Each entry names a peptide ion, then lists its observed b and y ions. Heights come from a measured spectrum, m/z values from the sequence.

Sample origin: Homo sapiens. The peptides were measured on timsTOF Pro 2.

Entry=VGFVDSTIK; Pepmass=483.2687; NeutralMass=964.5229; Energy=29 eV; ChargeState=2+
| Mass | RelativeIntensity | annotation |
| ---: | ---: | ---: |
| 448.277 | 8 | y4 |
| 563.304 | 38 | y5 |
| 662.372 | 88 | y6 |
| 706.341 | 50 | b7 |
| 809.440 | 62 | y7 |
| 866.462 | 100 | y8 |

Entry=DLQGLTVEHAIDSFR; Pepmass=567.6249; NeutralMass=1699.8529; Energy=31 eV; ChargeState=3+
| Mass | RelativeIntensity | annotation |
| ---: | ---: | ---: |
| 354.687 | 37 | y6^2 |
| 357.177 | 7 | b3 |
| 409.219 | 30 | y3 |
| 414.198 | 28 | b4 |
| 423.217 | 35 | y7^2 |
| 487.738 | 35 | y8^2 |
| 524.246 | 41 | y4 |
| 537.272 | 39 | y9^2 |
| 587.796 | 89 | y10^2 |
| 628.330 | 18 | b6 |
| 637.330 | 31 | y5 |
| 644.338 | 78 | y11^2 |
| 672.849 | 100 | y12^2 |
| 690.344 | 18 | b13^2 |
| 708.367 | 30 | y6 |
| 736.878 | 46 | y13^2 |
| 845.426 | 20 | y7 |
| 974.469 | 25 | y8 |
| 1073.537 | 34 | y9 |
| 1174.585 | 15 | y10 |

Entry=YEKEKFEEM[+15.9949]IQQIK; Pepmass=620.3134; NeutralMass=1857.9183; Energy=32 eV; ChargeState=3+
| Mass | RelativeIntensity | annotation |
| ---: | ---: | ---: |
| 260.197 | 70 | y2 |
| 293.113 | 68 | b2 |
| 413.211 | 52 | b6^2 |
| 516.314 | 7 | y4 |
| 542.253 | 82 | b8^2 |
| 550.251 | 7 | b4 |
| 615.771 | 59 | b9^2 |
| 629.398 | 89 | y5 |
| 655.345 | 91 | y10^2 |
| 672.313 | 63 | b10^2 |
| 678.346 | 41 | b5 |
| 719.866 | 58 | y11^2 |
| 736.342 | 81 | b11^2 |
| 776.433 | 36 | y6 |
| 783.913 | 57 | y12^2 |
| 800.372 | 65 | b12^2 |
| 825.414 | 25 | b6 |
| 848.435 | 42 | y13^2 |
| 856.914 | 55 | b13^2 |
| 905.476 | 100 | y7 |
| 954.457 | 47 | b7 |
| 1034.519 | 17 | y8 |
| 1083.499 | 13 | b8 |
| 1181.587 | 32 | y9 |
| 1309.682 | 40 | y10 |

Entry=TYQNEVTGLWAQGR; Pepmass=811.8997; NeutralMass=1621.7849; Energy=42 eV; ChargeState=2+
| Mass | RelativeIntensity | annotation |
| ---: | ---: | ---: |
| 232.140 | 59 | y2 |
| 393.177 | 23 | b3 |
| 431.236 | 50 | y4 |
| 507.220 | 40 | b4 |
| 617.315 | 43 | y5 |
| 636.262 | 82 | b5 |
| 730.399 | 36 | y6 |
| 735.331 | 41 | b6 |
| 787.421 | 33 | y7 |
| 888.469 | 100 | y8 |
| 987.537 | 52 | y9 |
| 1006.484 | 37 | b9 |
| 1116.580 | 33 | y10 |
| 1230.623 | 35 | y11 |
| 1263.600 | 14 | b11 |
| 1358.681 | 25 | y12 |

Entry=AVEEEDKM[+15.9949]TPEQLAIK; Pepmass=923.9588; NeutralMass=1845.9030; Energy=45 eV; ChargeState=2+
| Mass | RelativeIntensity | annotation |
| ---: | ---: | ---: |
| 558.241 | 35 | b5 |
| 572.377 | 64 | y5 |
| 673.268 | 54 | b6 |
| 798.472 | 100 | y7 |
| 801.362 | 48 | b7 |
| 899.520 | 48 | y8 |
| 948.398 | 76 | b8 |
| 1046.555 | 9 | y9 |
| 1049.446 | 52 | b9 |

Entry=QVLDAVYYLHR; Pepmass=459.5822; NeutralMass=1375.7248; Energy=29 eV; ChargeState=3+
| Mass | RelativeIntensity | annotation |
| ---: | ---: | ---: |
| 376.198 | 73 | y5^2 |
| 425.262 | 34 | y3 |
| 518.764 | 76 | y8^2 |
| 527.282 | 14 | b5 |
| 588.325 | 100 | y4 |
| 751.389 | 71 | y5 |
| 789.414 | 38 | b7 |
| 850.457 | 28 | y6 |
| 921.494 | 24 | y7 |
| 1036.521 | 32 | y8 |
| 1149.605 | 14 | y9 |

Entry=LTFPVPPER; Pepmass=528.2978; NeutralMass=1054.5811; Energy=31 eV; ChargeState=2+
| Mass | RelativeIntensity | annotation |
| ---: | ---: | ---: |
| 401.214 | 18 | y3 |
| 459.260 | 45 | b4 |
| 498.267 | 61 | y4 |
| 597.336 | 32 | y5 |
| 655.381 | 19 | b6 |
| 694.388 | 100 | y6 |
| 841.457 | 27 | y7 |
| 942.504 | 33 | y8 |

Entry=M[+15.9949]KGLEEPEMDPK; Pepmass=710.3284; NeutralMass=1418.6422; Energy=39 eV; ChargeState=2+
| Mass | RelativeIntensity | annotation |
| ---: | ---: | ---: |
| 244.166 | 82 | y2 |
| 276.138 | 66 | b2 |
| 333.159 | 77 | b3 |
| 446.243 | 88 | b4 |
| 490.233 | 52 | y4 |
| 575.286 | 83 | b5 |
| 619.276 | 59 | y5 |
| 704.328 | 91 | b6 |
| 716.328 | 57 | y6 |
| 845.371 | 100 | y7 |
| 930.424 | 35 | b8 |
| 974.414 | 69 | y8 |
| 1087.498 | 32 | y9 |
| 1144.519 | 50 | y10 |
| 1176.491 | 74 | b10 |

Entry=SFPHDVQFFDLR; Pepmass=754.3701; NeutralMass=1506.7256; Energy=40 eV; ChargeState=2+
| Mass | RelativeIntensity | annotation |
| ---: | ---: | ---: |
| 288.203 | 65 | y2 |
| 697.367 | 100 | y5 |
| 825.425 | 15 | y6 |
| 924.494 | 56 | y7 |
| 1039.521 | 39 | y8 |
| 1176.580 | 46 | y9 |
| 1273.632 | 17 | y10 |

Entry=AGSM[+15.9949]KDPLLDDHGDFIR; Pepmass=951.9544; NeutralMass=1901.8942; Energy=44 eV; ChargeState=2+
| Mass | RelativeIntensity | annotation |
| ---: | ---: | ---: |
| 491.228 | 100 | b5 |
| 606.255 | 82 | b6 |
| 607.320 | 61 | y5 |
| 744.379 | 64 | y6 |
| 859.406 | 68 | y7 |
| 974.433 | 79 | y8 |
| 1044.503 | 78 | b10 |
| 1159.530 | 64 | b11 |
| 1297.654 | 91 | y11 |
| 1412.680 | 64 | y12 |

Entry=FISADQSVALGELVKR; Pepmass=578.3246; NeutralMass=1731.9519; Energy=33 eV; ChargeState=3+
| Mass | RelativeIntensity | annotation |
| ---: | ---: | ---: |
| 402.282 | 62 | y3 |
| 534.256 | 87 | b5 |
| 536.330 | 100 | y10^2 |
| 600.359 | 78 | y11^2 |
| 644.409 | 89 | y5 |
| 657.872 | 77 | y12^2 |
| 701.430 | 20 | y6 |
| 736.907 | 85 | y14^2 |
| 749.346 | 47 | b7 |
| 814.515 | 63 | y7 |
| 885.552 | 74 | y8 |
| 984.620 | 62 | y9 |
| 1071.652 | 70 | y10 |
| 1199.711 | 44 | y11 |

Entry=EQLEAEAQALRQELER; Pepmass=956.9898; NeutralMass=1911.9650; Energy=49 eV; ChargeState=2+
| Mass | RelativeIntensity | annotation |
| ---: | ---: | ---: |
| 417.246 | 81 | y3 |
| 500.235 | 30 | b4 |
| 771.352 | 89 | b7 |
| 899.411 | 50 | b8 |
| 1213.665 | 71 | y10 |
| 1239.633 | 33 | b11 |
| 1496.734 | 100 | b13 |

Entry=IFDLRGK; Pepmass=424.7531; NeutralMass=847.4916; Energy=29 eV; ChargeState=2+
| Mass | RelativeIntensity | annotation |
| ---: | ---: | ---: |
| 360.235 | 22 | y3 |
| 473.319 | 100 | y4 |
| 588.346 | 57 | y5 |
| 702.393 | 52 | b6 |
| 735.415 | 44 | y6 |

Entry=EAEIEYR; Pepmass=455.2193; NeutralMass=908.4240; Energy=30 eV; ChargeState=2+
| Mass | RelativeIntensity | annotation |
| ---: | ---: | ---: |
| 338.182 | 27 | y2 |
| 467.225 | 67 | y3 |
| 580.309 | 100 | y4 |
| 709.352 | 63 | y5 |
| 780.389 | 35 | y6 |